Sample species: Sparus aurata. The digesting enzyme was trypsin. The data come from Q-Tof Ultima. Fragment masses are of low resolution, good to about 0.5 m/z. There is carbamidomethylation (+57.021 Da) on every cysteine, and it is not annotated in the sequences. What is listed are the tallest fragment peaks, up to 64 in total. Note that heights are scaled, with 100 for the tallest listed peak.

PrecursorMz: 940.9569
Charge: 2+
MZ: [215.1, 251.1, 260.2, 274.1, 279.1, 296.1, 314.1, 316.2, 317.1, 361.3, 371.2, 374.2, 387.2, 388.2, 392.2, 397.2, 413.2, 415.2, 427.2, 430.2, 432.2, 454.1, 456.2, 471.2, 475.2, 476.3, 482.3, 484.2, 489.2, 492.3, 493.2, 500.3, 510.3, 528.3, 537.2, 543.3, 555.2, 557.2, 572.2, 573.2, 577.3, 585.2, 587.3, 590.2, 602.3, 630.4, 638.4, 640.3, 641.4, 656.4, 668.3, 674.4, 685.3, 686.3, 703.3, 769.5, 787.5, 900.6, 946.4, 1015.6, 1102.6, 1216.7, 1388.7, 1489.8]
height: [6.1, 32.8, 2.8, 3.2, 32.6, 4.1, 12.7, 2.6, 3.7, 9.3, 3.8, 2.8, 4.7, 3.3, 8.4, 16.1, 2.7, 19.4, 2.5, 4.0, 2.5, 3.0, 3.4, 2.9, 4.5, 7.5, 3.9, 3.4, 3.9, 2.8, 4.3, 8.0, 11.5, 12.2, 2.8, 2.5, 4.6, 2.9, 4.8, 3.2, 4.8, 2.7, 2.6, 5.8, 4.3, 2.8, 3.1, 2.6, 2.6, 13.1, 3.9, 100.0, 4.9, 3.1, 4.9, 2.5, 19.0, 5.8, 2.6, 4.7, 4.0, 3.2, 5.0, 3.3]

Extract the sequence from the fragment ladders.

The precursor, m/z 940.9569 with charge state 2+, has neutral mass 1879.899 Da.

The y series is read from the C-terminus and starts from water plus a proton (19.018):
y2 260.2: +241.2 = a gap consistent with K/Q + L/I
y3 361.3: +101.1 = T
y4 476.3: +115.0 = D
y5 577.3: +101.0 = T
y6 674.4: +97.1 = P
y7 787.5: +113.1 = L/I
y8 900.6: +113.1 = L/I
y9 1015.6: +115.0 = D
y10 1102.6: +87.0 = S
y11 1216.7: +114.1 = N
y? 1489.8: +273.1 = a gap consistent with C(+57.02) + L/I, or S + W
Step from the final y ion to the whole peptide (MH+): 391.1 = a gap, not read here

Reading from the N-terminal end, the b series starts at a proton (1.007):
b2 279.1: +278.1 = a gap consistent with D + Y, or F + M, or M + M(+15.99)
b3 392.2: +113.1 = L/I
b4 493.2: +101.0 = T

From b 493.2, y 1216.7 and the neutral mass: 172.0 = a gap consistent with A + T, or D + G

The steps fix {278.1}LT{172.0}NSDLLPTDT{241.2}, where a mass stands for residues that they leave open. Read L as L or I.

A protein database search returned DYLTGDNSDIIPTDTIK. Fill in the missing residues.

Gap 278.1 -> DY (278.090)
Gap 172.0 -> GD (172.048)
Gap 241.2 -> IK (241.179)
The whole peptide comes to 1879.905 Da, against 1879.899 measured.

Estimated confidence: 99%
Fragment assignments:
  674.4 y6
  251.1 a2
  279.1 b2
  787.5 y7
  656.4 y6-H2O
  361.3 y3
  392.2 b3
  476.3 y4
  900.6 y8
  577.3 y5
  1015.6 y9
  475.2 b4-H2O
  493.2 b4
  1102.6 y10
  1489.8 y14
  1216.7 y11
  374.2 b3-H2O
  260.2 y2
  769.5 y7-H2O